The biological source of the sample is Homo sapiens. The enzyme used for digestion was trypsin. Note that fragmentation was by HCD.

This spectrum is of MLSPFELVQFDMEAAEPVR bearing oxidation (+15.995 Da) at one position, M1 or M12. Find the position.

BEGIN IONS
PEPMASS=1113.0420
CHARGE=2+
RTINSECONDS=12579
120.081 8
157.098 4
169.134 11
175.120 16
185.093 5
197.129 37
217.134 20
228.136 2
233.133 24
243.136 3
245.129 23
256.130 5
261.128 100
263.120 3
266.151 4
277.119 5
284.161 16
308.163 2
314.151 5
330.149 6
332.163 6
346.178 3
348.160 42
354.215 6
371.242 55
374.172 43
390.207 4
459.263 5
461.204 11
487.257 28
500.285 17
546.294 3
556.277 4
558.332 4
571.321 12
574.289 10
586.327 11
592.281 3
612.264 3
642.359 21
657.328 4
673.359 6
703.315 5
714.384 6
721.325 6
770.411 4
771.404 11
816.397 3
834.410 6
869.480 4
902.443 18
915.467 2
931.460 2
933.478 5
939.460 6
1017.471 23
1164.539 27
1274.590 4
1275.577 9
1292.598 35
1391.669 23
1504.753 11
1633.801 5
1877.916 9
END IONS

Compatible with b2 at 261.128, b3 at 348.160 and y11 at 1292.598: M1. Not compatible: M12. Site assignment: M1 (M[Oxidation]LSPFELVQFDMEAAEPVR).

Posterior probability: 0.99
Ion assignments: imm F = 120.081, SP-CO internal = 157.098, y1 = 175.120, SP internal = 185.093, b2-CH4SO = 197.129, PF-CO internal = 217.134, VQ internal = 228.136, a2 = 233.133, EL internal = 243.136, PF internal = 245.129, b2 = 261.128, FE internal = 277.119, b3-CH4SO = 284.161, SPF-H2O internal = 314.151, b3-H2O = 330.149, SPF internal = 332.163, b3 = 348.160, y3-NH3 = 354.215, y3 = 371.242, PFE internal = 374.172, SPFE internal = 461.204, PFEL internal = 487.257, y4 = 500.285, y5 = 571.321, PFELV internal = 586.327, b5 = 592.281, y6 = 642.359, b6-CH4SO = 657.328, b6-H2O = 703.315, PFELVQ internal = 714.384, b6 = 721.325, b7-CH4SO = 770.411, y7 = 771.404, b7-H2O = 816.397, b7 = 834.410, b8-CH4SO = 869.480, y8 = 902.443, b8-H2O = 915.467, b8 = 933.478, y16++ = 939.460, y9 = 1017.471, y10 = 1164.539, y11-H2O = 1274.590, y11-NH3 = 1275.577, y11 = 1292.598, y12 = 1391.669, y13 = 1504.753, y14 = 1633.801, y16 = 1877.916